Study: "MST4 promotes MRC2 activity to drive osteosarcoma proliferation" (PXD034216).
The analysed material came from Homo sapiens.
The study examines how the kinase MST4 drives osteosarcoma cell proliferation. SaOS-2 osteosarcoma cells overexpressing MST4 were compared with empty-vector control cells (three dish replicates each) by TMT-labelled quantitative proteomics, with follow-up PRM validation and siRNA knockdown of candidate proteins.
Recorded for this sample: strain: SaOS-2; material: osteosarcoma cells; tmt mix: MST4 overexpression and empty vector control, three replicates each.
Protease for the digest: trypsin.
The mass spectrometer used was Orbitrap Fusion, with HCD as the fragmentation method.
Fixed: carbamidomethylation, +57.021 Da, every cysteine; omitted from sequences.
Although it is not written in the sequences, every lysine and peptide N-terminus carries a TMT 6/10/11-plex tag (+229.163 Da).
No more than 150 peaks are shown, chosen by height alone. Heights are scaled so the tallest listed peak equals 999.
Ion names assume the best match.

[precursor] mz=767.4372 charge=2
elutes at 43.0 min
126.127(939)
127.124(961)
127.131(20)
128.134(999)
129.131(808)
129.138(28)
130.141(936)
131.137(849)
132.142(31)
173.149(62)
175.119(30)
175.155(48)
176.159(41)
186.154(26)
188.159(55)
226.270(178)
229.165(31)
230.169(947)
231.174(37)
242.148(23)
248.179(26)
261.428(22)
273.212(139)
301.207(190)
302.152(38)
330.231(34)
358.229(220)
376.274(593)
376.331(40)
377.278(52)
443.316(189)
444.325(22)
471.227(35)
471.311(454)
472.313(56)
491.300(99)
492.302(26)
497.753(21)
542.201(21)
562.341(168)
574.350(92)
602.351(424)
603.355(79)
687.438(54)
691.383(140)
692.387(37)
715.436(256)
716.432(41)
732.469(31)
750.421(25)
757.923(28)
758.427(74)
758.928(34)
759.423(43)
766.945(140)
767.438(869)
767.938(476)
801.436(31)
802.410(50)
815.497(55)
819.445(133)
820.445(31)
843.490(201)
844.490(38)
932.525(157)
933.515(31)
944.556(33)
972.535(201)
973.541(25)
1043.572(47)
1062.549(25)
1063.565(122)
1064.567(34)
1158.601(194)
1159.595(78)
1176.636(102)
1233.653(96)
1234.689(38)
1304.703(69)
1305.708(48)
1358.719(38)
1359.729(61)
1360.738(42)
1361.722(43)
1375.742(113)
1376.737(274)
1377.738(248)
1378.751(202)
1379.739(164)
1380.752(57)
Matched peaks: 376.27 y1 +K; 491.30 y2 +D; 562.34 y3 +A; 691.38 y4 +E; 819.45 y5 +Q; 932.53 y6 +L; 1063.57 y7 +M; 1176.64 y8 +L; 1233.65 y9 +G; 301.21 b1 +A; 358.23 b2 +G; 471.31 b3 +L; 602.35 b4 +M; 715.44 b5 +L; 843.49 b6 +Q; 972.54 b7 +E; 1043.57 b8 +A; 1158.60 b9 +D; 801.44 y5-H2O; 802.41 y5-NH3; 273.21 a1; 330.23 a2; 443.32 a3; 687.44 a5; 815.50 a6; 758.43 precursor-H2O^2; 767.44 precursor^2; 242.15 int(LQ); 302.15 int(GLM); 230.17 whole tag; 126.13 reporter; 127.12 reporter; 127.13 reporter; 128.13 reporter; 129.13 reporter; 129.14 reporter; 130.14 reporter; 131.14 reporter; 132.14 reporter+i; 231.17 whole tag+i; 377.28 y1+i; 472.31 b3+i; 492.30 y2+i; 603.36 b4+i; 692.39 y4+i; 758.93 precursor-H2O^2+i; 759.42 precursor-H2O^2+2i; 767.94 precursor^2+i; 820.45 y5+i; 844.49 b6+i; 973.54 b7+i; 1064.57 y7+i; 1159.60 b9+i
ID: AGLMLQEADK
Reliability: very high, 99%
Formula: C61[13C]8H118N14[15N]2O20S
Monoisotopic mass: 1532.8638 Da
Explained intensity: 84%
Cleavages seen: 9 of 9
Protein match: Plastin-1 (PLS1, Q14651)
Residues whose order the peaks leave open: none